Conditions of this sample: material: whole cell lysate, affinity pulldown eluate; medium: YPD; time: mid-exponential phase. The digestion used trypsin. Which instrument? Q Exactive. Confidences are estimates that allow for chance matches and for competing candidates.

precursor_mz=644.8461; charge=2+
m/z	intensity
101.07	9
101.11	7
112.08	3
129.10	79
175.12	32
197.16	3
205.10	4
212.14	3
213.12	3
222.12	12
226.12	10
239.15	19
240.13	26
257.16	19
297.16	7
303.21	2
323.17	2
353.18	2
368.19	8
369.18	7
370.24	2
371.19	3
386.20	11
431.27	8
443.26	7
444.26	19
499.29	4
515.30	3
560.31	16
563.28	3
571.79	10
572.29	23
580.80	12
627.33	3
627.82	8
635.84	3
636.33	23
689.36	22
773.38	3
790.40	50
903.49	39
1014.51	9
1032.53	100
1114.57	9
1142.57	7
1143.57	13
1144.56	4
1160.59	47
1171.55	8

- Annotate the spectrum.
  175.12 -> y1 +R; 303.21 -> y2 +K; 431.27 -> y3 +Q; 560.31 -> y4 +E; 689.36 -> y5 +E; 790.40 -> y6 +T; 903.49 -> y7 +L; 1032.53 -> y8 +E; 1160.59 -> y9 +Q; 580.80 -> y9^2+; 257.16 -> b2 +KQ; 386.20 -> b3 +E; 499.29 -> b4 +L; 1114.57 -> b9; 773.38 -> y6-17; 1143.57 -> y9-17; 571.79 -> y9-18^2+; 572.29 -> y9-17^2+; 239.15 -> b2-18; 240.13 -> b2-17; 368.19 -> b3-18; 369.18 -> b3-17; 101.11 -> a1; 635.84 -> prec-18^2+; 636.33 -> prec-17^2+; 353.18 -> int. QEL-18; 371.19 -> int. QEL; 101.07 -> imm(Q)

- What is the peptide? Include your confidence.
  KQELTEEQKR - firm, 99%